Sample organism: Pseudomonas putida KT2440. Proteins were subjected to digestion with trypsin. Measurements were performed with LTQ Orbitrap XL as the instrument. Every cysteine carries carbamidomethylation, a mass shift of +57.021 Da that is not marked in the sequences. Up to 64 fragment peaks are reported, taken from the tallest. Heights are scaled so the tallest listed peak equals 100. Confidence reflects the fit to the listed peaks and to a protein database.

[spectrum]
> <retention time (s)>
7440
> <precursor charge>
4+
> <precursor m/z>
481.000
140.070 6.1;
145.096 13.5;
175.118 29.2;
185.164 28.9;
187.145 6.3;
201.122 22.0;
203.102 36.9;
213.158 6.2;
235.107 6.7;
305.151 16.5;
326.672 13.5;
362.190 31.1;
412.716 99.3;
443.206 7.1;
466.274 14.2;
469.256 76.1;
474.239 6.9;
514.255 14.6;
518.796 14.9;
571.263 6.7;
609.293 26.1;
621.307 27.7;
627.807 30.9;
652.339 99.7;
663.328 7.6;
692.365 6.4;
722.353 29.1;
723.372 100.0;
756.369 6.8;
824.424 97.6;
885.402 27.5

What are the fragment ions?
y1 +R = 175.12; y3 +YK = 466.27; y5 +GE = 652.34; y5^2 = 326.67; y6 +A = 723.37; y6^2 = 362.19; y7 +T = 824.42; y7^2 = 412.72; y8^2 +L = 469.26; y9^2 +V = 518.80; b5 = 609.29; b5^2 = 305.15; b6 +F = 756.37; b7 +E = 885.40; b7^2 = 443.21; internal VL-CO = 185.16; internal VL = 213.16

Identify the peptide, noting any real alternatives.
* KHDIDFEVLTAGEYKR | 99%